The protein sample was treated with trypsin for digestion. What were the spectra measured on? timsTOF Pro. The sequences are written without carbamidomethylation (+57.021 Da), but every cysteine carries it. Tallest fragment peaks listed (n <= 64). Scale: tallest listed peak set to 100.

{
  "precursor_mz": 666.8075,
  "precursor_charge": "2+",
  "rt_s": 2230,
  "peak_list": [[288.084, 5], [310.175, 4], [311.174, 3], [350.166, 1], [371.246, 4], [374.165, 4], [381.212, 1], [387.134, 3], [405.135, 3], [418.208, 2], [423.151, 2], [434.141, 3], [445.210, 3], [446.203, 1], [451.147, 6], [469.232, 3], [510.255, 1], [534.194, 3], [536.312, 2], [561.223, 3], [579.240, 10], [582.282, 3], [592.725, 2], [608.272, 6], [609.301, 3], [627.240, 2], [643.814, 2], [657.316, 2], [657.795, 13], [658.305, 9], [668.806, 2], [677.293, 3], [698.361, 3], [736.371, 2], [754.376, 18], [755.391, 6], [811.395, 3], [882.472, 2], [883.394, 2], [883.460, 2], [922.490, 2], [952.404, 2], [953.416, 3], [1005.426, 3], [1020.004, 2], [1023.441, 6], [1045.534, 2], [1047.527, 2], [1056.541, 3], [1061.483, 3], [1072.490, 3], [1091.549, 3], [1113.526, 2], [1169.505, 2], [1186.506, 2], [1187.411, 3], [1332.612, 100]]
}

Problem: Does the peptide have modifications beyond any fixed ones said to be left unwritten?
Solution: Yes. To report: deamidation on N1.

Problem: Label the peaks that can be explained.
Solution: precursor = 1332.612, y6 = 754.376, b5 = 579.240, b9 = 1023.441, b4 = 451.147, internal PFEAY = 608.272, b3 = 288.084, y2 = 310.175, b9-H2O = 1005.426, internal PFEA = 445.210, b8 iso1 = 953.416, y6-H2O = 736.371, b10 = 1186.506, y7 = 882.472, y8 = 1045.534, b8 = 952.404, a4 = 423.151, y4 = 510.255, y3 = 381.212

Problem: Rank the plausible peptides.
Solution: N[+0.9840]GDYKPFEAYK, 0.99

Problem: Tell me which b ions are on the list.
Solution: b3, b4, b5, b8, b9 and b10.

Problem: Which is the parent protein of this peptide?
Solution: Ribonucleoside-triphosphate reductase class III catalytic subunit (SAMN05444388_11233, A0A1M5TTG1), residues 9 to 19.

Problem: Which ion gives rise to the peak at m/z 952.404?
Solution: The peak at m/z 952.404 is b8: the first 8 residues (NGDYKPFE), charge 1+.